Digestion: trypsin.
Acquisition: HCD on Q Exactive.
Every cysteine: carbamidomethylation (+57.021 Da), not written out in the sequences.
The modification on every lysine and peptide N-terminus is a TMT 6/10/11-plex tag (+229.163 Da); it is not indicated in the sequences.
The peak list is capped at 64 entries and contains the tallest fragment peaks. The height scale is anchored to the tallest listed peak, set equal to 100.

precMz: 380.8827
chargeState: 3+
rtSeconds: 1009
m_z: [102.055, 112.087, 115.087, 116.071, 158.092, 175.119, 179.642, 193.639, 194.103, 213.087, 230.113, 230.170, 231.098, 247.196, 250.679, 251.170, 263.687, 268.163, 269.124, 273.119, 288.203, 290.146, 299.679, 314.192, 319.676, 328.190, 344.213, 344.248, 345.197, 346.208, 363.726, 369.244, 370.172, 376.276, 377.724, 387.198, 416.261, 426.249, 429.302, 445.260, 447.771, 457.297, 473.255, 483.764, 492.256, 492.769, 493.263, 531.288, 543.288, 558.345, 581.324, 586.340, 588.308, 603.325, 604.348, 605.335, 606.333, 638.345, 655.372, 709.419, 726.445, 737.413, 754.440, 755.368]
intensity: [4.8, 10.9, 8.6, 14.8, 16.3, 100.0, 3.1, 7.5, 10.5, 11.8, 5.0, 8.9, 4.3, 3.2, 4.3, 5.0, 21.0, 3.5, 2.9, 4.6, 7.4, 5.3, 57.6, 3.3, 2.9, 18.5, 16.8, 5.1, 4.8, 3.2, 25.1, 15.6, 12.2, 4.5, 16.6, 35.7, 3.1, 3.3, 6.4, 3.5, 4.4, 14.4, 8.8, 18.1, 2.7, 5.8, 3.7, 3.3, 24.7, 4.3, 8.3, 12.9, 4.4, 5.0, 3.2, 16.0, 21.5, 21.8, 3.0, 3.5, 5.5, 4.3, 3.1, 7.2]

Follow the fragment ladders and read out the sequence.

Neutral precursor mass: 1139.626 Da, from m/z 380.8827 at charge 3+.

y ladder as read from the C-terminus, with water plus a proton (19.018) as the base:
y1 175.119: +156.101 = R
y2 290.146: +115.027 = D
y3 387.198: +97.052 = P
y(n) 543.288: +156.090 = a gap that may be R, or G + V (this step gives no order)
y(n) 755.368: +212.080 = a gap that may be D + P (this step gives no order)
From the end of the y ladder to the whole peptide (MH+): 385.27 = R with the terminal +229.16

b ions read from the N-terminal end; the starting point is a proton (1.007):
b(n) 655.372: +654.365 = residues not identified by this step
b(n) 754.440: +99.068 = V
Mass difference, last b ion to MH+ minus H2O: 368.18 = residues not identified by this step

Given the precursor mass, the b ion at 655.372 and the y ion at 543.288 break bonds that are 57.02 apart: G

So far the sequence reads R{212.080}GVPDR, with masses in place of the unread parts.

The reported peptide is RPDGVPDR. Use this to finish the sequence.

Gap 212.080 -> PD (212.080)
Total: 1139.625 Da calculated, 1139.626 Da from the precursor.

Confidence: secure
Assignments: immonium R-NH3 = 112.087 | y1-NH3 = 158.092 | y1 = 175.119 | b1++ = 193.639 | y3++ = 194.103 | internal-PD = 213.087 | tag ion = 230.170 | y2-NH3 = 273.119 | y2 = 290.146 | b3++ = 299.679 | b4-NH3++ = 319.676 | b4++ = 328.190 | y3-NH3 = 370.172 | b5++ = 377.724 | y3 = 387.198 | b6++ = 426.249 | b7++ = 483.764 | y5 = 543.288 | b3-NH3 = 581.324 | b4-NH3 = 638.345 | b4 = 655.372 | a5 = 726.445 | b5-NH3 = 737.413 | b5 = 754.440 | y7 = 755.368